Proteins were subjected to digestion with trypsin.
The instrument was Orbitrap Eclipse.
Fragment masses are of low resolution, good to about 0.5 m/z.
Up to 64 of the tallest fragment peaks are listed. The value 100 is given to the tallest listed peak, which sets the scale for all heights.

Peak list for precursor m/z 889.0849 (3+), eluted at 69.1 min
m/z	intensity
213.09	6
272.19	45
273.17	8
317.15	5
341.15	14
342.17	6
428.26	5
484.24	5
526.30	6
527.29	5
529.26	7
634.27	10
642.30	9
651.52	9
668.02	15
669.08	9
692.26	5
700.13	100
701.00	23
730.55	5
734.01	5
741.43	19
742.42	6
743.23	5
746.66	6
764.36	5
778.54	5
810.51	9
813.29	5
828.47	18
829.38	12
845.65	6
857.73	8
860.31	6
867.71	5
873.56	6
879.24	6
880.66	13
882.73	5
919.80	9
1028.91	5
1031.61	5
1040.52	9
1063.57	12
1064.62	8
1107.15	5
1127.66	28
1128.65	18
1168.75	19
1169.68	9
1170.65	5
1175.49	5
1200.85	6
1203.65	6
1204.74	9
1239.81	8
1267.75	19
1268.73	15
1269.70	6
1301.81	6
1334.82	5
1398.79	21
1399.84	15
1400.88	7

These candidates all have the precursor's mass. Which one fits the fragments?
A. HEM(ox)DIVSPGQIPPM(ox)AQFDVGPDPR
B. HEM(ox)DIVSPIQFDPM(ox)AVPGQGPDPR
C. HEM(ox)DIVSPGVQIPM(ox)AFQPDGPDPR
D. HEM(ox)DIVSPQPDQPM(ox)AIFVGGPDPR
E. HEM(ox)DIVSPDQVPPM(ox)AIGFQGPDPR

Chosen: E (HEM(ox)DIVSPDQVPPM(ox)AIGFQGPDPR). Matched b and y fragment ions: 9 for A, 8 for B, 8 for C, 12 for D and 19 for E.

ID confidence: 99%
Assignments: 272.19 = y2, 484.24 = y4, 529.26 = b4, 634.27 = b11++, 642.30 = b5, 651.52 = y12++ or y6-H2O, 700.13 = y13++, 741.43 = b6, 742.42 = b6 isotope, 810.51 = b7-H2O, 828.47 = b7, 829.38 = b7 isotope, 873.56 = y8, 919.80 = y17++, 1040.52 = b9, 1168.75 = b10, 1169.68 = b10 isotope, 1204.74 = y11, 1267.75 = b11, 1268.73 = b11 isotope, 1301.81 = y12, 1398.79 = y13, 1399.84 = y13 isotope